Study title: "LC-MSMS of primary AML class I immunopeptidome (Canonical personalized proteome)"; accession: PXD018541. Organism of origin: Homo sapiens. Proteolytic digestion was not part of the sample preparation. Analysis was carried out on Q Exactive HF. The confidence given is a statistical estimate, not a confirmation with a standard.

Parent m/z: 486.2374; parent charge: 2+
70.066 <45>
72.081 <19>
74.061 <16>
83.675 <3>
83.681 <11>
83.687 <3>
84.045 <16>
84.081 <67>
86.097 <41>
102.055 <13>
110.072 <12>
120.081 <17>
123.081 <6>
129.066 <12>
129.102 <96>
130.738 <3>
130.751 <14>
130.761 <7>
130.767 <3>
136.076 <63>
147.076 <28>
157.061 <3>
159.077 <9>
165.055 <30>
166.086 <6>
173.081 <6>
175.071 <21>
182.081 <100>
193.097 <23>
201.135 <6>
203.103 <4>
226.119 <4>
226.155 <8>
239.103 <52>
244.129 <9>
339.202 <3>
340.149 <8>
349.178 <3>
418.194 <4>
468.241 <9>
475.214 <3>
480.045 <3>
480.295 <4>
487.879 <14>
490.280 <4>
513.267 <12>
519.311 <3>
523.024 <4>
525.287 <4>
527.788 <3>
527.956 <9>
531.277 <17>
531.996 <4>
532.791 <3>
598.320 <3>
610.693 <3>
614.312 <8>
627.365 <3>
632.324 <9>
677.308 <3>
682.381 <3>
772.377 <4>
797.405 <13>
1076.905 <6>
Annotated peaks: 74.06 (T immonium), 84.08 (K-NH3 immonium), 86.10 (L/I immonium), 136.08 (Y immonium), 147.08 (a2), 157.06 (b2-H2O), 159.08 (internal TG), 175.07 (b2), 182.08 (y1), 203.10 (internal TT), 239.10 (y2), 244.13 (internal DK), 340.15 (y3), 418.19 (b4), 513.27 (b5-H2O), 531.28 (b5), 614.31 (b6-H2O), 632.32 (b6), 682.38 (y6), 772.38 (b8-H2O), 797.41 (y7)
Proposed sequence: SSDKITTGY (0.99)
Mods: none; Elemental formula: C41H66N10O17; Precursor error: -0.5 ppm; Share of listed intensity explained: 52%; Bond coverage: 7 of 8; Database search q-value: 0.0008; Species: Homo sapiens; Measured neutral mass: 970.460 Da